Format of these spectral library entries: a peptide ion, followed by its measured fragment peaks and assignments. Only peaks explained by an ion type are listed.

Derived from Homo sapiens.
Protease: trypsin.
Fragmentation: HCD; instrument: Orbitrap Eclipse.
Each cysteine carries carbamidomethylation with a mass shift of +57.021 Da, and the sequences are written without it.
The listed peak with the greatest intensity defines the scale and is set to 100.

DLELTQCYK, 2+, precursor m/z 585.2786
ion 129.102: 14 <y1-H2O>
ion 136.075: 12 <imm. Y>
ion 147.112: 9 <y1>
ion 201.123: 100 <a2>
ion 215.139: 6 <int. LT>
ion 229.116: 31 <b2>
ion 358.161: 13 <b3>
ion 470.202: 22 <y3>
ion 598.266: 6 <y4>
ion 699.313: 38 <y5>
ion 794.398: 5 <y6-H2O>
ion 812.390: 34 <y6>
ion 923.434: 9 <y7-H2O>
ion 941.438: 27 <y7>
Match confidence: 99%

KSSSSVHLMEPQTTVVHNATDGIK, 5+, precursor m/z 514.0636
ion 129.102: 95 <y1-H2O>
ion 130.086: 39 <y1-NH3>
ion 143.118: 33 <int. GI-CO>
ion 147.112: 37 <y1>
ion 171.112: 65 <int. GI>
ion 226.117: 25 <int. PQ>
ion 317.218: 26 <y3>
ion 357.182: 63 <b7^2+>
ion 413.723: 87 <b8^2+>
ion 428.219: 50 <y8^2+>
ion 479.243: 59 <b9^2+>
ion 527.285: 39 <y10^2+>
ion 535.252: 25 <b10-NH3^2+>
ion 543.765: 76 <b10^2+>
ion 577.813: 29 <y11^2+>
ion 592.295: 24 <b11^2+>
ion 628.333: 63 <y12^2+>
ion 713.365: 23 <b7>
ion 718.372: 53 <y7>
ion 757.361: 100 <b14^2+>
ion 855.434: 67 <y8>
ion 856.433: 90 <b16^2+>
ion 954.502: 21 <y9>
ion 1086.532: 24 <b10>
Match confidence: 99%

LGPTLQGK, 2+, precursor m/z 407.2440
ion 129.102: 100 <y1-H2O>
ion 130.085: 20 <y1-NH3>
ion 143.118: 73 <a2>
ion 147.112: 26 <y1>
ion 171.112: 87 <b2>
ion 322.190: 84 <y6^2+>
ion 332.190: 22 <y3>
ion 445.270: 30 <y4>
ion 546.324: 35 <y5>
ion 643.376: 46 <y6>
ion 700.403: 62 <y7>
Match confidence: 99%

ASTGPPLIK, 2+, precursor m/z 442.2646
ion 127.086: 6 <int. GP-CO>
ion 129.102: 57 <y1-H2O>
ion 130.086: 29 <y1-NH3>
ion 131.081: 41 <a2>
ion 141.066: 19 <b2-H2O>
ion 147.112: 51 <y1>
ion 155.081: 8 <int. GP>
ion 159.076: 43 <b2>
ion 161.093: 11 <int. ST-CO>
ion 171.076: 6 <int. ST-H2O>
ion 189.087: 11 <int. ST>
ion 195.111: 5 <int. PP>
ion 211.145: 6 <int. PL>
ion 242.114: 12 <b3-H2O>
ion 260.196: 13 <y2>
ion 284.198: 26 <y5^2+>
ion 308.197: 9 <int. PPL>
ion 312.707: 6 <y6^2+>
ion 354.226: 34 <y7-H2O^2+>
ion 363.234: 5 <y7^2+>
ion 365.219: 15 <int. GPPL>
ion 397.740: 6 <y8-H2O^2+>
ion 421.279: 10 <int. PPLI>
ion 470.330: 30 <y4>
ion 567.384: 89 <y5>
ion 624.408: 100 <y6>
ion 725.459: 63 <y7>
ion 812.493: 13 <y8>
Match confidence: 99%